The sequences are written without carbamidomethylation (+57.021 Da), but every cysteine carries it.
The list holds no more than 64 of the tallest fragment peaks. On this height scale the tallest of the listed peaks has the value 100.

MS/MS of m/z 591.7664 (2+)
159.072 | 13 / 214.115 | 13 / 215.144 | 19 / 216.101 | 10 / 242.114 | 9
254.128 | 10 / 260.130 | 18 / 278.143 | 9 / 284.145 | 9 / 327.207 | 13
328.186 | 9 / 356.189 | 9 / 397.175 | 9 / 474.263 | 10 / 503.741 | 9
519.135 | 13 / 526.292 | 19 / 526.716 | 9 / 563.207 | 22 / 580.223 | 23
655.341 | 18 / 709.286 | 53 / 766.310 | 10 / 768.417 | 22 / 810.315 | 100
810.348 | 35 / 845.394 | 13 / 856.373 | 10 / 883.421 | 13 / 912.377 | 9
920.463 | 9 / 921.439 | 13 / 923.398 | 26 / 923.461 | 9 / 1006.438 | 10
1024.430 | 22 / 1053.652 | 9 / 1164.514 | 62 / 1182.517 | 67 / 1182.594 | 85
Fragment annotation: 810.315 -> y(6) | 1182.517 -> precursor | 709.286 -> y(5) | 923.398 -> y(7) | 580.223 -> y(4) | 1024.430 -> y(8) | 563.207 -> y(4)-NH3 | 474.263 -> b(5) | 1006.438 -> y(8)-H2O | 242.114 -> b(3)-H2O
Top candidate: TGTLTENCMR
Estimated confidence: 90%
Error: +1.1 ppm; Bond coverage: 5 of 9; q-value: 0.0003; Protein: Phospholipid-transporting ATPase (D915_004130, A0A4E0RZR0); Organism: Fasciola hepatica

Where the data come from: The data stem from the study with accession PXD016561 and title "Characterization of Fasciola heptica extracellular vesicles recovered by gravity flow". The sample derives from Fasciola hepatica. Experimental condition: material: extracellular vesicles from excretory-secretory products; time: adult stage, 5 h culture; extract: gravity flow dialysis isolation. Digestion was done with trypsin.